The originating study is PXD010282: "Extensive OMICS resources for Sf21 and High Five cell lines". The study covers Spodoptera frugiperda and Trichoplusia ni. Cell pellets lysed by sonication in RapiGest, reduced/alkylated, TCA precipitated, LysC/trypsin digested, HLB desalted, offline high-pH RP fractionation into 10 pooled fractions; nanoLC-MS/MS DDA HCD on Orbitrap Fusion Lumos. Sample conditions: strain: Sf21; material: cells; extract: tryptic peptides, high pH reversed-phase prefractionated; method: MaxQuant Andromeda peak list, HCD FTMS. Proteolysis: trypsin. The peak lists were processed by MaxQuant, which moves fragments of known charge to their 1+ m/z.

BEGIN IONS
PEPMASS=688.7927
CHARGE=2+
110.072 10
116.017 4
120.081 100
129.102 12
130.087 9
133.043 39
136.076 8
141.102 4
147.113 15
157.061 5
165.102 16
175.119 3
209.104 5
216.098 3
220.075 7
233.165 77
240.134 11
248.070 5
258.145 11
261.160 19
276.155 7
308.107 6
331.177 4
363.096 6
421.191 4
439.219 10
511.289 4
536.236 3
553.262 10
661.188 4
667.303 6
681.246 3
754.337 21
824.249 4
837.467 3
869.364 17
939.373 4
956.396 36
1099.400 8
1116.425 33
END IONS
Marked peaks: [(147.113, "y1"), (276.155, "y2"), (439.219, "y3"), (553.262, "y4"), (667.303, "y5"), (754.337, "y6"), (869.364, "y7"), (956.396, "y8"), (1116.425, "y9"), (261.160, "b2"), (421.191, "b3"), (129.102, "y1-18"), (130.087, "y1-17"), (258.145, "y2-18"), (536.236, "y4-17"), (939.373, "y8-17"), (1099.400, "y9-17"), (233.165, "a2"), (220.075, "int. C(cam)S-28"), (248.070, "int. C(cam)S"), (308.107, "int. FC(cam)"), (363.096, "int. C(cam)SD"), (120.081, "immonium F"), (133.043, "immonium C(cam)"), (136.076, "immonium Y")]
Sequence: LFC(cam)SDSNNYEK
Assignment confidence: near certain, 99%
Modified residues: carbamidomethylation on C3
Chemical formula: C58H85N15O22S
Monoisotopic mass: 1375.5714 Da
Mass error: -0.4 ppm
Share of listed intensity explained: 85%
Backbone bonds with an ion: 9 of 10